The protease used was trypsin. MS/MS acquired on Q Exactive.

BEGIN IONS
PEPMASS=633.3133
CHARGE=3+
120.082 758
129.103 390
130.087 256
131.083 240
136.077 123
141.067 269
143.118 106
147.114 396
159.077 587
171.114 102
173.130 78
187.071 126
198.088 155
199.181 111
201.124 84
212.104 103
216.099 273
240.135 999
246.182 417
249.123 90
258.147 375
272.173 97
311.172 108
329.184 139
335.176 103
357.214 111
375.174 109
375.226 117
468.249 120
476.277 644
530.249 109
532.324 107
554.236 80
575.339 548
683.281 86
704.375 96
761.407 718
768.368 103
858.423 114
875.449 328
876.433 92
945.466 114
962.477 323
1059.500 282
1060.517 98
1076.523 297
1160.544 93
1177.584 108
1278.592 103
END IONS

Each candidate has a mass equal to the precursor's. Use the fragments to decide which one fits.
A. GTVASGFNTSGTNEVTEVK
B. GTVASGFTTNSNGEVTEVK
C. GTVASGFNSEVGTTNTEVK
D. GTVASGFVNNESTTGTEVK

B, peptide GTVASGFTTNSNGEVTEVK. Matched b and y ions stand at 10 for A, 15 for B, 8 for C and 8 for D.

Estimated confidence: near certain
Identified fragments: b3-H2O = 240.135; imm(F) = 120.082; y7 = 761.407; y4 = 476.277; b2 = 159.077; y5 = 575.339; y2 = 246.182; y1 = 147.114; y1-H2O = 129.103; b3 = 258.147; y8 = 875.449; y9 = 962.477; y10 = 1076.523; y10-NH3 = 1059.500; int TN = 216.099; b2-H2O = 141.067; y1-NH3 = 130.087; a2 = 131.083; int TN-H2O = 198.088; b4 = 329.184; int GE = 187.071; y3 = 375.226; y8-NH3 = 858.423; y9-NH3 = 945.466; y3-H2O = 357.214; y10-NH3²⁺ = 530.249; b4-H2O = 311.172; y11 = 1177.584; int VA-CO = 143.118; y12 = 1278.592; int VA = 171.114; y6 = 704.375; y11-NH3 = 1160.544; int FT = 249.123; int TV = 201.124; int TV-CO = 173.130